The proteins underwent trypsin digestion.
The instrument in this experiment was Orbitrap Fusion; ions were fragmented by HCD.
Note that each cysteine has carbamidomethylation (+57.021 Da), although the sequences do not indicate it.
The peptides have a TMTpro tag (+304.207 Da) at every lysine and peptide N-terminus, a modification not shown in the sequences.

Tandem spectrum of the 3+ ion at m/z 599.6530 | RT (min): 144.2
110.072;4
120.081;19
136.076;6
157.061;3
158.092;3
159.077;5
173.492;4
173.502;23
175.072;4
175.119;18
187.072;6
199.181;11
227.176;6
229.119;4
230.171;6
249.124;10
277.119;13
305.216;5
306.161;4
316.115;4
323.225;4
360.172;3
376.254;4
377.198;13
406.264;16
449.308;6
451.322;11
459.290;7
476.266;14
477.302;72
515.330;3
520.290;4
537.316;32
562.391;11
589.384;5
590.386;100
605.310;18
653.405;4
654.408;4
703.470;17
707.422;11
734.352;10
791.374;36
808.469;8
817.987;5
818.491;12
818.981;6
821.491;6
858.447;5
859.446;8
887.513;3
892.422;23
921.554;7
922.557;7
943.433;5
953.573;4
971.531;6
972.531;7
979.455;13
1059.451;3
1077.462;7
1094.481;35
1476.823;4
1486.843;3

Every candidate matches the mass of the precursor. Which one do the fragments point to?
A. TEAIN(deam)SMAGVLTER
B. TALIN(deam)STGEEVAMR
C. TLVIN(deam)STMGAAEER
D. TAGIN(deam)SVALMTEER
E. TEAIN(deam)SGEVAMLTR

B, namely TALIN(deam)STGEEVAMR.

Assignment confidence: firm, 99%
Interpreted peaks:
b3	590.386
b2	477.302
y7	791.374
y10	1094.481
y8	892.422
y5	605.310
y1	175.119
b4	703.470
b1	406.264
y4	476.266
y9	979.455
y3	377.198
b5	818.491
a3	562.391
LI-CO internal	199.181
y6	734.352
b2-H2O	459.290
y10-NH3	1077.462
a2	449.308
GE internal	187.072
LI internal	227.176
TG internal	159.077
tag ion	305.216
GEE internal	316.115
IN(deam) internal	229.119
y2	306.161
y1-NH3	158.092
y3-NH3	360.172
b6-H2O	887.513